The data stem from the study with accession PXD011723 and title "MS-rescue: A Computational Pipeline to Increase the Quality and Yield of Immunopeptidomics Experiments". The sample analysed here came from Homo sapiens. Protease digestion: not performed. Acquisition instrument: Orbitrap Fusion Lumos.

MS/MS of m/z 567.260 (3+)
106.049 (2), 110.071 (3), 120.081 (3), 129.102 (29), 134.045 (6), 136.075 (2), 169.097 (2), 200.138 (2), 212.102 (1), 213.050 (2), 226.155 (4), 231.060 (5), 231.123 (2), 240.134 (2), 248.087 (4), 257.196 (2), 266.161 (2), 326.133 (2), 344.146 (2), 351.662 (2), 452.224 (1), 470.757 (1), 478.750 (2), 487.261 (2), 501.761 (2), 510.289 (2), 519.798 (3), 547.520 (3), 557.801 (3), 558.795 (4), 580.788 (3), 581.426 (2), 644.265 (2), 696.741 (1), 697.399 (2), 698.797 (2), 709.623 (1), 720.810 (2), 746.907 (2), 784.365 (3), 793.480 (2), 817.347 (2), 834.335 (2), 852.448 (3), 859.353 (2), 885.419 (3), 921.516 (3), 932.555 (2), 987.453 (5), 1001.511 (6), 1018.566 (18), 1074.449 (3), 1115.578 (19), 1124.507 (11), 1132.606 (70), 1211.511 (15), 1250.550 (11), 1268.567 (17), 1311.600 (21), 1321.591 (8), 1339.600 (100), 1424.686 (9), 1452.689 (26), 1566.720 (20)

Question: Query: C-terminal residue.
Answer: D, aspartate.

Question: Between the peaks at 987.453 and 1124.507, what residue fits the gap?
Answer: With a residue mass of 137.059, histidine (H) matches the gap of 137.054.

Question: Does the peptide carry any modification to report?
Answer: None.

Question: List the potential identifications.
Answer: KHGSYEDAVHSGALND
Certainty: firm

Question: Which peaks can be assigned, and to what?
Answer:
* 1339.60 = b13+
* 1452.69 = b14+
* 1311.60 = a13+
* 1566.72 = b15+
* 1268.57 = b12+
* 1250.55 = b12-H2O+
* 1124.51 = b10+
* 1424.69 = a14+
* 1321.59 = b13-H2O+
* 134.05 = y1+
* 231.06 = y2-NH3+
* 987.45 = b9+
* 248.09 = y2+
* 110.07 = Imm-H
* 817.35 = b7+
* 266.16 = b2+
* 136.08 = Imm-Y
* 344.15 = y3-NH3+
* 351.66 = b6++

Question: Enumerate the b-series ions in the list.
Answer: b2, b6, b7, b9, b10, b12, b13, b14 and b15.

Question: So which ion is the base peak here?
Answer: m/z 1339.600 represents b13+, namely the first 13 residues (KHGSYEDAVHSGA), charge 1+.

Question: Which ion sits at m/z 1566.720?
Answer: m/z 1566.720 is due to b15+, that is, the first 15 residues (KHGSYEDAVHSGALN), charge 1+.

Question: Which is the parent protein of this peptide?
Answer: T-complex protein 1 subunit alpha (TCP1, P17987), residues 541 to 556.